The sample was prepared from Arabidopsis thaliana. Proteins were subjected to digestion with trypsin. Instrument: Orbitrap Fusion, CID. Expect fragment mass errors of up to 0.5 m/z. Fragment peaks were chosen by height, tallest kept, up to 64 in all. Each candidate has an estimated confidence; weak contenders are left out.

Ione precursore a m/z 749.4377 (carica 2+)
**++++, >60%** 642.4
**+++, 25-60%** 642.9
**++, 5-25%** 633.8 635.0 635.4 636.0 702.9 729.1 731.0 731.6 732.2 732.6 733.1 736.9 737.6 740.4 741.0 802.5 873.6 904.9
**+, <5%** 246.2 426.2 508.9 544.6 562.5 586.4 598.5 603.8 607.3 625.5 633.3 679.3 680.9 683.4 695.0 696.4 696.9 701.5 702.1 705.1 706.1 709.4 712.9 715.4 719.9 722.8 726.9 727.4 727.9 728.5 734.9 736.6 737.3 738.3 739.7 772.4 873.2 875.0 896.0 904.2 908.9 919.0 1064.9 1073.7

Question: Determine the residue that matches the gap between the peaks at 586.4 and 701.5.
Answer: A residue mass of 115.0, that of aspartate (D), matches the observed gap of 115.1.

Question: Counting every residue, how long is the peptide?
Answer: Its length is 14 residues.

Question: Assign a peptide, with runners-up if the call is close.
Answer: TLPISLATDNLLAR - confident

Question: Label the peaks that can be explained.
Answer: 246.2 y2 | 586.4 y5 | 607.3 b6-H2O | 625.5 b6 | 642.4 y12²⁺ | 683.4 y6-H2O | 696.4 b7 | 701.5 y6 | 740.4 precursor-H2O²⁺ | 802.5 y7 | 873.6 y8 | 1073.7 y10

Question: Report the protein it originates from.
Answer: Pre-mRNA cleavage complex 2 Pcf11-like protein (At2g36480, F4IMY0), residues 657 to 670; number of other genes with the same peptide: 1.

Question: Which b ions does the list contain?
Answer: b6 and b7.